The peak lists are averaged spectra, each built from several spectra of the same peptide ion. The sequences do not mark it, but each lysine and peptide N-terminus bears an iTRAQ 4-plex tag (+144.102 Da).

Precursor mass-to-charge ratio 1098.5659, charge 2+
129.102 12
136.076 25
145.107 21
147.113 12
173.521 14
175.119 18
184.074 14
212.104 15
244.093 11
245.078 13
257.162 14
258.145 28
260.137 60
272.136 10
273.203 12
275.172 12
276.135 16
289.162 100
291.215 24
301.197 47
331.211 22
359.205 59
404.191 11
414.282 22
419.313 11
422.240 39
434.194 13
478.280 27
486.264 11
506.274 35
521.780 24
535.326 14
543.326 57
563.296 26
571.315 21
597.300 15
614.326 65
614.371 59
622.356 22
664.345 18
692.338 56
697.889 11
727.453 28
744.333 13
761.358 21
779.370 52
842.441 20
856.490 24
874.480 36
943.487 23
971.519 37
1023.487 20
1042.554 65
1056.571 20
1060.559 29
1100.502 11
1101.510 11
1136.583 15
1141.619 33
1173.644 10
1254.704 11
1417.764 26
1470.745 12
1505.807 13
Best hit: DVFGESPFLWFLPIDNR
How sure: confident, 99%
Modified residues: only the fixed ones | Chemical formula: C103[13C]3H150N23[15N]O27 | Backbone bonds with an ion: 13 of 16 | Order not shown by the fragments: P7-F8, F11-L12, P13-I14
Peak identities: 175.119 [y1], 289.162 [y2], 404.191 [y3], 614.326 [y5], 874.480 [y7], 1060.559 [y8], 1173.644 [y9], 1417.764 [y11], 260.137 [b1], 359.205 [b2], 506.274 [b3], 563.296 [b4], 692.338 [b5], 779.370 [b6], 1023.487 [b8], 1136.583 [b9], 272.136 [y2-NH3], 597.300 [y5-NH3], 1042.554 [y8-H2O], 521.780 [y8-H2O^2], 761.358 [b6-H2O], 331.211 [a2], 478.280 [a3], 664.345 [a5], 145.107 [intact tag]

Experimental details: In terms of species, the sample is from Plasmodium falciparum. The technique used to fragment the peptides was HCD.